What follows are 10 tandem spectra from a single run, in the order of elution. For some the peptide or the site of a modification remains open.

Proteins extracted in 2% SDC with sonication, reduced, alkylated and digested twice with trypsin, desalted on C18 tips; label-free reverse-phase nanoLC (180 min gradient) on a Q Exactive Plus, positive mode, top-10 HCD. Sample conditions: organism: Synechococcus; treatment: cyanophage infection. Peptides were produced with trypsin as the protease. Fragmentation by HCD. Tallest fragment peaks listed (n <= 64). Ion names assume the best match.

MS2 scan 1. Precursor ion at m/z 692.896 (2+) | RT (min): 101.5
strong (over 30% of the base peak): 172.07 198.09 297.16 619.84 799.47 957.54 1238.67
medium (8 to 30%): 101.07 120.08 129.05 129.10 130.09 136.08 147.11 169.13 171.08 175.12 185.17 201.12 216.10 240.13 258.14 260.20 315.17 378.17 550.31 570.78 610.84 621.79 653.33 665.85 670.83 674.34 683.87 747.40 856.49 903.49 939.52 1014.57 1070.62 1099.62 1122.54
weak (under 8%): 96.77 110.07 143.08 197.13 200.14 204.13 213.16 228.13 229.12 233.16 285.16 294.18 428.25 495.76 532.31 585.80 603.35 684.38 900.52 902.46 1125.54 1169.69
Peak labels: immonium Q at 101.07, y_1-18 at 129.10, y_1-17 at 130.09, y_1 at 147.11, b_2-18 at 198.09, b_2 at 216.10, internal VAS-18 at 240.13, internal VAS at 258.14, b_3-18 at 297.16, b_3 at 315.17, b_4 at 428.25, y_5 at 532.31, y_6 at 603.35, p-17^2 at 684.38, y_8 at 799.47, y_9 at 900.52, y_10-18 at 939.52, y_10 at 957.54, y_11 at 1070.62, y_12 at 1169.69, b_13 at 1238.67
Candidate: [+57.0215]-GTVIGTPVASAQVK (70%)

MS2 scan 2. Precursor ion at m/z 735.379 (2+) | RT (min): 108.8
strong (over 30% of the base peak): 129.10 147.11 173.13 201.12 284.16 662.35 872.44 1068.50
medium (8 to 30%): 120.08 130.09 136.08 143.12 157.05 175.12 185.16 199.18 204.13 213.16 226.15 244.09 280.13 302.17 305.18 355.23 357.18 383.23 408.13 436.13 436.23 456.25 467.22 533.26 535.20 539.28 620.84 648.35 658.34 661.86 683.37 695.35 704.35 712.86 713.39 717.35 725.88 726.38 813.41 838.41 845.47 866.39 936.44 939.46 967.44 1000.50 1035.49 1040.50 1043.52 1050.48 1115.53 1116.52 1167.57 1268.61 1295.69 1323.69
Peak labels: y_1 at 175.12, a_2 at 199.18, b_3 at 355.23, y_6 at 704.35, p-18^2 at 726.38, y_8 at 872.44, y_9 at 1000.50, y_10 at 1115.53
Candidate: LLQDQPATDLEAR (70%)

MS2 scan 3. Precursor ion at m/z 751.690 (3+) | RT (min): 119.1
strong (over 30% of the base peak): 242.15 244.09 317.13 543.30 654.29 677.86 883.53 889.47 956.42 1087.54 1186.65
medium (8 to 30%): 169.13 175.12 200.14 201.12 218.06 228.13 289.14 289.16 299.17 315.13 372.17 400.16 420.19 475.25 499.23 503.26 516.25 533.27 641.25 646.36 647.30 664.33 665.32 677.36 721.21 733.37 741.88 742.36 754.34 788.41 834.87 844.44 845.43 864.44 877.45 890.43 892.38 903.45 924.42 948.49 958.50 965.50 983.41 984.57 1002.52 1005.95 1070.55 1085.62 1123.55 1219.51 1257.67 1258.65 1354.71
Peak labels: y_1 at 175.12, b_3 at 242.15, y_14^2 at 834.87, y_15^2 at 892.38, y_17-64^2 at 924.42, y_17^2 at 956.42, y_18^2 at 1005.95
Candidate: AGIVGADGPTHQGQYDISYM[+15.9949]R via the M+1 peak (40%)

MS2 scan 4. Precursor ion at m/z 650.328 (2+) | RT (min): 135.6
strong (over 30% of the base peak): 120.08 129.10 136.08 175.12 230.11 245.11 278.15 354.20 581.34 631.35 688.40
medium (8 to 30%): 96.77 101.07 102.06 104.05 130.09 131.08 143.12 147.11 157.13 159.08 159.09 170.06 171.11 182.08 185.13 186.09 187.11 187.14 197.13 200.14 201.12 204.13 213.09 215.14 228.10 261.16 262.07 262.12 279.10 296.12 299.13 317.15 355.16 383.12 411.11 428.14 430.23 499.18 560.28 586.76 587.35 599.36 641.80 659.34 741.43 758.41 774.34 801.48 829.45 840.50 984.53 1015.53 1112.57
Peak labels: immonium W at 159.09, y_1 at 175.12, y_6 at 560.28, y_7 at 659.34, y_8 at 758.41, y_9 at 829.45, y_11 at 1015.53, y_12 at 1112.57
Candidate: WPDAAVVAAGADR via the M+1 peak (90%)
Modifications: none
Molecular formula: C57H87N17O18
Calculated monoisotopic mass: 1297.6415 Da
Stretches of unproven order: D3-A4, A8-D12

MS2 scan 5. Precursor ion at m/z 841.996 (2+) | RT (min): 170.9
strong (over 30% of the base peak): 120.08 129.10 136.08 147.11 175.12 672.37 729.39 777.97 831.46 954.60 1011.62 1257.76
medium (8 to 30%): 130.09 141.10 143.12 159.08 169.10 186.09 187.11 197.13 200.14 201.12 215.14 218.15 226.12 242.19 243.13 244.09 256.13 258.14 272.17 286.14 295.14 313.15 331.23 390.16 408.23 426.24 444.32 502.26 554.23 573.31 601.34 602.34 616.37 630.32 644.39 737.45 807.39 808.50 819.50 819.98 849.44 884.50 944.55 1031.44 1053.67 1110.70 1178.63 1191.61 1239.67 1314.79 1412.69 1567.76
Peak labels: immonium F at 120.08, y_1-18 at 129.10, y_1-17 at 130.09, y_1 at 147.11, y_2-18 at 200.14, y_2-17 at 201.12, y_2 at 218.15, b_2 at 226.12, internal SLG at 258.14, internal GDI at 286.14, b_3-18 at 295.14, b_3 at 313.15, y_3 at 331.23, b_4-18 at 408.23, b_4 at 426.24, y_4 at 444.32, internal PSLGF at 502.26, y_6 at 616.37, b_6 at 630.32, b_7 at 729.39, y_15^2 at 777.97, y_9 at 954.60, y_10 at 1053.67, b_12 at 1239.67, y_12 at 1257.76
Candidate: [+57.0215]-APSLGFVPLKGDILAK (75%)

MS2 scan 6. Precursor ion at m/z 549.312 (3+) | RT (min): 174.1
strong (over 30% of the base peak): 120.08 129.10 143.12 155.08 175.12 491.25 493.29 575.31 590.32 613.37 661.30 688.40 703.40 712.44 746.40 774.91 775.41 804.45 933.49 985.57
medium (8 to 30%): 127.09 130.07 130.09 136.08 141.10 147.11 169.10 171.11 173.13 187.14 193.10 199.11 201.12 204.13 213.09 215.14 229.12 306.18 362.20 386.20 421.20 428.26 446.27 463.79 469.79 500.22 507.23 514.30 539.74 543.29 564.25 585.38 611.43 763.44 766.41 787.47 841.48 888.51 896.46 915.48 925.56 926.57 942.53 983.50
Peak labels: y_1-18 at 129.10, y_1-17 at 130.09, y_1 at 147.11, y_2-17 at 201.12, y_4 at 362.20, y_5 at 491.25, b_6 at 514.30, a_7 at 585.38, y_6 at 590.32, b_7 at 613.37, y_7 at 703.40, b_8 at 712.44, y_8 at 804.45, b_9 at 841.48, y_9-18 at 915.48, y_9 at 933.49, b_10 at 942.53
Candidate: KVSAAGVVETLVESGAK via the M+1 peak (99%)
Modifications: none
Molecular formula: C71H125N19O25
Calculated monoisotopic mass: 1643.9094 Da
Stretches of unproven order: K1-G6, S14-A16

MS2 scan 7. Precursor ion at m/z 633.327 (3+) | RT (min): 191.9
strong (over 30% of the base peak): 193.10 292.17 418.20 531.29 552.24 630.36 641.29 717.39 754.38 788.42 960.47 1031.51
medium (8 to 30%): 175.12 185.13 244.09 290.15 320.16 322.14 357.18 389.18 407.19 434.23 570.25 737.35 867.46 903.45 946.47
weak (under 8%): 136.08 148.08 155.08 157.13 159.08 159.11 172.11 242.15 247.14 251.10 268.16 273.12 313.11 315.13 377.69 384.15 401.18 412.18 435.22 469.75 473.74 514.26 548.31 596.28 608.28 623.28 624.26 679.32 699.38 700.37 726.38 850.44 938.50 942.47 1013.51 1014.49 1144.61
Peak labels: immonium Y at 136.08, internal AL-28 at 157.13, internal AS at 159.08, y_1 at 175.12, internal AL at 185.13, a_1 at 193.10, internal LQ at 242.15, internal QD at 244.09, internal SY at 251.10, y_2-17 at 273.12, y_2 at 290.15, a_2 at 292.17, internal AGDA at 315.13, b_2 at 320.16, internal SYA at 322.14, internal LQD at 357.18, b_3-18 at 389.18, y_3-17 at 401.18, b_3 at 407.19, y_3 at 418.20, internal SYAL at 435.22, y_4-17 at 514.26, y_4 at 531.29, b_4-18 at 552.24, b_4 at 570.25, b_5-18 at 623.28, y_5 at 630.36, b_5 at 641.29, y_6-18 at 699.38, y_6-17 at 700.37, y_6 at 717.39, a_6 at 726.38, b_6 at 754.38, y_7 at 788.42, b_7 at 867.46, y_8 at 903.45, b_8 at 938.50, y_9-18 at 942.47, y_9 at 960.47, y_10-18 at 1013.51, y_10-17 at 1014.49, y_10 at 1031.51
Candidate: [+57.0215]-YVSYALLAGDASVLQDR (55%)

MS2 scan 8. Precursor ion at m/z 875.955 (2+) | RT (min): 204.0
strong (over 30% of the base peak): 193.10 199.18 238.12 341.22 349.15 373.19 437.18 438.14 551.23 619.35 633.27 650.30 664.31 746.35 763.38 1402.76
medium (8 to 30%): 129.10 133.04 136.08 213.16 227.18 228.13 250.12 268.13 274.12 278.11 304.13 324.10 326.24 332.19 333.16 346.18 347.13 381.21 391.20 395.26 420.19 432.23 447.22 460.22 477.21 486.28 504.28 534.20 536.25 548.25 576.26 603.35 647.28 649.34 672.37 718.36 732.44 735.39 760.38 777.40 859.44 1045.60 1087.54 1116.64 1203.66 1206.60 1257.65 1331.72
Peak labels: y_1-18 at 129.10, immonium Y at 136.08, a_1 at 193.10, b_2 at 349.15, b_3 at 420.19, b_4 at 477.21, y_4-18 at 504.28, b_5 at 548.25, y_9 at 1045.60, y_10 at 1116.64, y_11 at 1203.66, y_13 at 1331.72, y_14 at 1402.76
Candidate: [+57.0215]-YQAGASAAEILPDFLK (70%)

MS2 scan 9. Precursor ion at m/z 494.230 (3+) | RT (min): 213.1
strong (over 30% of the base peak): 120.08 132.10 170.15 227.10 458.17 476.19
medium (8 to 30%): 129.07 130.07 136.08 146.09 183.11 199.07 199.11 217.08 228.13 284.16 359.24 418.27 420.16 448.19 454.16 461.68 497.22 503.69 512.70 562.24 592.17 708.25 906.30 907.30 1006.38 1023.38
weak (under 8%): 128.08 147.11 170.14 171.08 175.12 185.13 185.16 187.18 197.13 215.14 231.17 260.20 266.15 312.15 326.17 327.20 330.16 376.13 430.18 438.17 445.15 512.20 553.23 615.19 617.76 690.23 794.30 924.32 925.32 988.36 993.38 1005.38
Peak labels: y_1 at 132.10, b_2-18 at 199.07, b_2 at 217.08, y_2 at 231.17, b_3-18 at 312.15, b_3 at 330.16, b_6-18 at 690.23, b_6 at 708.25, b_8-18 at 906.30, b_8 at 924.32, b_9-18 at 1005.38, b_9 at 1023.38
Candidate: ESIPEVSEVVQVL with an iron(III) ion in place of three protons (+52.911 Da) (unlocalised) (40%)

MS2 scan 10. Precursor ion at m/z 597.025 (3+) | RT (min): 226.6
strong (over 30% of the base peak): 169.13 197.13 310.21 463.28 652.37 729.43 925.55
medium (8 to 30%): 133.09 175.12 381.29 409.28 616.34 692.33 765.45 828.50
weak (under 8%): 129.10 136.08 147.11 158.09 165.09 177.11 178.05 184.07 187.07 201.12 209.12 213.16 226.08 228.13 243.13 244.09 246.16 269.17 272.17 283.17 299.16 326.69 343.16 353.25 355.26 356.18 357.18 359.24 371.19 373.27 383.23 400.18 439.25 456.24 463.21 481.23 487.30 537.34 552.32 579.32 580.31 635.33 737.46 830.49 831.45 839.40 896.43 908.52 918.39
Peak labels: y_1-17 at 158.09, a_2 at 169.13, y_1 at 175.12, b_2 at 197.13, internal LV at 213.16, internal VQ at 228.13, internal LE at 243.13, internal QD at 244.09, y_2 at 246.16, b_3 at 310.21, internal VQD at 343.16, internal QDL at 357.18, y_3 at 359.24, internal LEQ at 371.19, a_4 at 381.29, b_4 at 409.28, internal PVLE at 439.25, internal LVQD at 456.24, y_8^2 at 463.28, y_4 at 487.30, b_5 at 537.34, y_5 at 616.34, b_6 at 652.37, y_6 at 729.43, a_7 at 737.46, b_7 at 765.45, y_7 at 828.50, y_8-17 at 908.52, y_8 at 925.55
Candidate: [+26.0157]-IGLVQDLVPVLEQIAR (90%)
Modifications: an acetaldehyde adduct on the N-terminus
Calculated monoisotopic mass: 1788.0509 Da
Stretches of unproven order: I1-G2